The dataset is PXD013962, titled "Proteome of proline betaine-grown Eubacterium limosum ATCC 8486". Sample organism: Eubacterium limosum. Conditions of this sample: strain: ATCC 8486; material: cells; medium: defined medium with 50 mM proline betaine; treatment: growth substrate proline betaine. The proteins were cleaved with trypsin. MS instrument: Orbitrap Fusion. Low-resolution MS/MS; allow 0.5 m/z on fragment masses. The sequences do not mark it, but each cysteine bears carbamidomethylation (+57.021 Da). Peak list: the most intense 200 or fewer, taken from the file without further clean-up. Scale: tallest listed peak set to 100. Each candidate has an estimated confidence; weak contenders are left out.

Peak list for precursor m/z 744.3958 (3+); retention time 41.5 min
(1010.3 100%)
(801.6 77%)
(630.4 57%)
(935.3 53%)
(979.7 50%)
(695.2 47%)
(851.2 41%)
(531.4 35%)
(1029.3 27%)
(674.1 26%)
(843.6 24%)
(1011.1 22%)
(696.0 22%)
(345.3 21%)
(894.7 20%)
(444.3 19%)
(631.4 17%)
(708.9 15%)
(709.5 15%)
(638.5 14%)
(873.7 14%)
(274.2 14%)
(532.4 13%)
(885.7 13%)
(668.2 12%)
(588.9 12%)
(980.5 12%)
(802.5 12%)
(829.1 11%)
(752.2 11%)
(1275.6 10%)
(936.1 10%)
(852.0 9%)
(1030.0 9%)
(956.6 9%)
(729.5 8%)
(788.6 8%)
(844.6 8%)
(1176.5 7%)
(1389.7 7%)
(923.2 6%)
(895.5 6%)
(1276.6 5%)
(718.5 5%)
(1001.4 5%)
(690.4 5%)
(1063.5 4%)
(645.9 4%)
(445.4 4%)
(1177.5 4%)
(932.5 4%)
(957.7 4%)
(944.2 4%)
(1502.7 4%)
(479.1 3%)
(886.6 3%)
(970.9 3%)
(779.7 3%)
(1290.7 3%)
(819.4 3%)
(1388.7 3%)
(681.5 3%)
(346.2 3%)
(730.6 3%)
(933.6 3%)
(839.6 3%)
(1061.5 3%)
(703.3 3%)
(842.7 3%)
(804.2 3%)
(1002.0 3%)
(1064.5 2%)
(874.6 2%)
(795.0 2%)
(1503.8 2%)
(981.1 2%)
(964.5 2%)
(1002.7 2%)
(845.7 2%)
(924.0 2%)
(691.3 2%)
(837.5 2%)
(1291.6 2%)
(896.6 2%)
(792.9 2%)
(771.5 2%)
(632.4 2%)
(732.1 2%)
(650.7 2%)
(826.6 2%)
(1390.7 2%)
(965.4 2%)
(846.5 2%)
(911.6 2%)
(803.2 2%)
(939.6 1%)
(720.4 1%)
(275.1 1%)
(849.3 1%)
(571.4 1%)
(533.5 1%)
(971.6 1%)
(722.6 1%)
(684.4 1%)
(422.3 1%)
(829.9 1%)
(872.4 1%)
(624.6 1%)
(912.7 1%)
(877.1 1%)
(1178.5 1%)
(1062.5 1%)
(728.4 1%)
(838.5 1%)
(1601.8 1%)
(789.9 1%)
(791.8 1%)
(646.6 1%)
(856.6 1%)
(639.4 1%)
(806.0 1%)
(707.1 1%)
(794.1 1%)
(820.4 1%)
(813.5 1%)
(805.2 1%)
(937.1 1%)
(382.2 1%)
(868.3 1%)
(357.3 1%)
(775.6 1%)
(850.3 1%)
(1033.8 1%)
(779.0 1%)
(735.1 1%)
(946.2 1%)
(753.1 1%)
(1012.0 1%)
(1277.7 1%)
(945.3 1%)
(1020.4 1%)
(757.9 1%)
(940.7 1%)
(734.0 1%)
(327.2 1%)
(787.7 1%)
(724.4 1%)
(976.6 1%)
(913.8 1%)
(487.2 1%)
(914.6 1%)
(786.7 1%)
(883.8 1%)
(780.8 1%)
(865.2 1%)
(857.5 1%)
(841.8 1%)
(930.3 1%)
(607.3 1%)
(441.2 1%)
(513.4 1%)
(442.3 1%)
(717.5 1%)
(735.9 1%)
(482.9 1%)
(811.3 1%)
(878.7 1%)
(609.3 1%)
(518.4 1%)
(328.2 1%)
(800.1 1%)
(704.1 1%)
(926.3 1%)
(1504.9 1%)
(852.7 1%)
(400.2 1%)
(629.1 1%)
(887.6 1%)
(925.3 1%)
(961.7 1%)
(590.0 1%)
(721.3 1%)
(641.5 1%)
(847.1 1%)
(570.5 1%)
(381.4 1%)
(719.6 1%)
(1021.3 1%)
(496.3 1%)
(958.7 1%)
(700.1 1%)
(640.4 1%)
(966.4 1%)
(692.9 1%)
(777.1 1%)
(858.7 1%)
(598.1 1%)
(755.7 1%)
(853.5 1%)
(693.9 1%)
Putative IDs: {"VIPCGYEIEDVINVVSVAVR": 0.99}
Molecular formula: C99H163N25O31S | Explained intensity: 65% | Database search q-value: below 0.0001
Peaks accounted for: y(18)++ 1010.3 | b(14)++ 801.6 | y(6) 630.4 | b(17)-H2O++ 935.3 | b(18)++ 979.7 | b(12)++ 695.2 | b(15)++ 851.2 | y(5) 531.4 | b(19)++ 1029.3 | y(8) 843.6 | y(3) 345.3 | b(16)++ 894.7 | y(4) 444.3 | y(6) iso1 631.4 | b(11)++ 638.5 | y(2) 274.2 | y(5) iso1 532.4 | b(16)-H2O++ 885.7 | b(10)++ 588.9 | b(13)++ 752.2 | b(11) 1275.6 | y(9) 956.6 | y(7) 729.5 | y(8) iso1 844.6 | b(10) 1176.5 | b(11) iso1 1276.6 | b(6) 690.4 | y(4) iso1 445.4 | b(10) iso1 1177.5 | b(8) 932.5 | y(9) iso1 957.7 | b(17)++ 944.2 | b(13) 1502.7 | b(7) 819.4 | b(12) 1388.7 | y(7) iso1 730.6 | b(9) 1061.5 | b(13) iso1 1503.8 | b(6) iso1 691.3 | b(9) iso1 1062.5 | b(7) iso1 820.4